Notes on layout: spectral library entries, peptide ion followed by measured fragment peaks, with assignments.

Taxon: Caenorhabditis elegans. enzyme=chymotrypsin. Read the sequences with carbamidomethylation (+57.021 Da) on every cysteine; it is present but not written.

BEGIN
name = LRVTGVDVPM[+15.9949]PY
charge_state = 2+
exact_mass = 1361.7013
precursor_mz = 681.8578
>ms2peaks
153.10,44
181.10,37
217.10,25 <int. PM[+15.9949]-CO>
233.13,17
245.10,338 <int. PM[+15.9949]>
253.17,25 <b2-NH3>
270.19,13 <b2>
279.13,507 <y2>
371.22,13 <b7++>
408.16,10 <y3-H2O>
426.17,17 <y3>
459.22,24 <y4-CH4SO>
523.22,51 <y4>
527.33,15 <b5>
598.40,33 <a6>
626.40,30 <b6>
643.43,15
669.44,33
723.42,14 <b7-H2O>
741.43,999 <b7>
812.50,74 <a8>
822.49,10 <b8-H2O>
840.49,335 <b8>
921.55,10
937.55,20 <b9>
976.59,11
992.59,295
1020.58,195 <b10-CH4SO>
1084.58,142 <b10>
1298.71,134
END
Reliability: very high, 99%

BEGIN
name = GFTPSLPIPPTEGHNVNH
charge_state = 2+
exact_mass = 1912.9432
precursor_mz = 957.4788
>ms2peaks
156.08,39 <y1>
167.08,85 <int. PS-H2O>
177.10,68 <a2>
183.15,49 <int. LP-CO>
185.09,72 <int. PS>
199.11,47 <int. TP>
202.12,27
205.10,68 <b2>
211.14,62 <int. LP>
214.12,26 <int. NV>
254.15,22
268.13,44
270.12,40 <y2>
273.16,42
280.17,136 <int. PSL-H2O>
296.16,22 <int. PPT>
298.18,52 <int. PSL>
306.15,58 <b3>
355.20,22
374.21,29
381.21,24
395.23,66 <int. PSLP>
403.20,27 <b4>
425.20,31 <int. PPTE>
482.22,26 <int. PPTEG>
498.27,24
502.73,36 <y9++>
511.25,30
522.23,25 <int. PTEGH>
542.75,36 <y10-NH3++>
551.30,25
557.31,34
567.29,50
585.30,83 <b6-H2O>
591.29,26
619.29,99 <int. PPTEGH>
636.28,26 <int. PTEGHN>
642.35,29
677.31,69 <y6>
682.35,22 <b7-H2O>
733.33,107
804.40,36
806.36,40 <y7>
832.40,94
849.39,29
867.40,24
907.40,42 <y8>
918.44,30
928.43,23
929.42,30
943.46,34
946.44,180
964.45,88
987.43,32 <y9-NH3>
1004.45,123 <y9>
1042.54,32
1056.49,31
1083.50,101 <y10-H2O>
1084.48,160 <y10-NH3>
1101.51,999 <y10>
1156.58,29
1214.60,27 <y11>
1293.64,23 <y12-H2O>
1311.65,217 <y12>
END
Reliability: very high, 99%

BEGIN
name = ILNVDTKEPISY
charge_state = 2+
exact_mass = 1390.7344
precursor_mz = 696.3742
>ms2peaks
129.07,86
129.10,682
136.08,188 <Y immonium>
147.08,97
159.09,118
165.05,186
166.09,196
169.10,96
171.11,91
173.13,179
182.08,496 <y1>
183.15,204
185.09,76
185.17,107
186.12,324
188.07,119
197.13,120
199.11,111
199.18,999 <a2>
200.14,95
201.12,307
203.09,152
205.10,105
207.11,172
211.14,251
214.12,200
216.10,206
223.11,143
226.08,83
226.12,98
227.18,500 <b2>
228.13,322
229.15,687
240.13,110
244.13,114
254.15,81
263.14,101
269.11,411 <y2>
286.14,106
294.18,77
298.18,128 <int. PIS>
316.15,76 <int. VDT>
341.22,354 <b3>
351.17,81
363.17,112
430.19,105 <int. NVDT>
437.18,91
474.22,225 <int. DTKE>
479.25,341 <y4>
557.97,86
569.33,83
573.29,151
669.33,115
684.36,94
687.33,403
784.38,122
800.42,105
909.46,91
913.50,169 <b8>
944.20,88
952.46,133 <y8>
1001.49,124
1010.56,118 <b9>
1051.53,104 <y9>
END
Reliability: very high, 99%

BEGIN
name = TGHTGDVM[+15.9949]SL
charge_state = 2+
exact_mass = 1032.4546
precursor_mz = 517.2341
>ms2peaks
102.06,78
110.07,215 <H immonium>
129.10,438
130.09,129
131.08,523 <a2>
136.08,181
147.11,152
155.12,61
156.08,92
159.08,317 <b2>
165.05,72
173.09,78
173.13,295
182.08,186
193.10,100
195.09,56 <int. GH>
200.14,65
201.09,58
201.12,363 <y2-H2O>
219.13,676 <y2>
235.07,75 <int. M[+15.9949]S>
239.10,102
239.11,91 <int. HT>
260.20,78
278.12,76 <b3-H2O>
284.16,107
296.14,333 <b3>
348.16,129 <y3-H2O>
366.17,58 <y3>
388.19,68
399.17,58 <b8-H2O++>
411.16,114 <int. HTGD>
418.19,128
430.30,106
489.26,282
510.23,82
534.19,114
551.22,268 <b6-H2O>
569.23,649 <b6>
615.32,69
617.36,108
622.30,78
629.44,85
640.31,402 <a7>
647.28,59
650.29,380 <b7-H2O>
668.30,999 <b7>
733.33,81
744.46,66
745.47,220
751.34,150 <b8-CH4SO>
773.39,60
789.35,102
793.36,184
797.32,82 <b8-H2O>
810.38,62
815.34,179 <b8>
838.37,78 <b9-CH4SO>
856.50,269
859.47,82
874.51,357
884.36,67 <b9-H2O>
945.55,118
951.45,56
END
Reliability: very high, 99%

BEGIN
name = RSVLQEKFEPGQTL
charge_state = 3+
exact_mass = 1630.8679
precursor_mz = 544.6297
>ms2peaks
155.08,107 <int. PG>
166.09,69
169.13,56
172.11,228 <b3++>
185.09,71
187.14,126
195.11,101
201.12,58
209.09,78
213.09,86
215.14,165 <y2-H2O>
233.15,593 <y2>
240.13,111
249.12,59 <int. FE-CO>
263.14,50
277.12,78 <int. FE>
283.14,359 <int. PGQ>
298.18,57
315.21,108 <a3>
326.17,74
333.09,51
343.21,301 <b3>
349.19,53
366.18,71
428.30,139 <a4>
437.17,55
456.29,586 <b4>
473.32,94
480.25,99
480.79,58
497.27,126 <y5-H2O>
515.28,86 <y5>
531.23,60
556.36,95 <a5>
567.33,54 <b5-NH3>
584.35,559 <b5>
607.83,93 <b10++>
628.28,142
635.85,67
685.40,304 <a6>
686.87,92
691.37,57 <b12-H2O++>
696.37,92 <b6-NH3>
713.40,861 <b6>
730.42,512
841.49,261 <b7>
862.39,157
952.52,124
960.56,57 <a8>
970.55,358 <b8-H2O>
988.56,340 <b8>
1089.61,284 <a9>
1099.59,93 <b9-H2O>
1106.60,107
1117.60,999 <b9>
1173.63,62
1225.67,61
1243.68,105 <a11>
1253.67,76 <b11-H2O>
1271.68,319 <b11>
1288.70,226
1354.72,104
1382.71,150 <b12-NH3>
1399.74,182 <b12>
END
Reliability: very high, 99%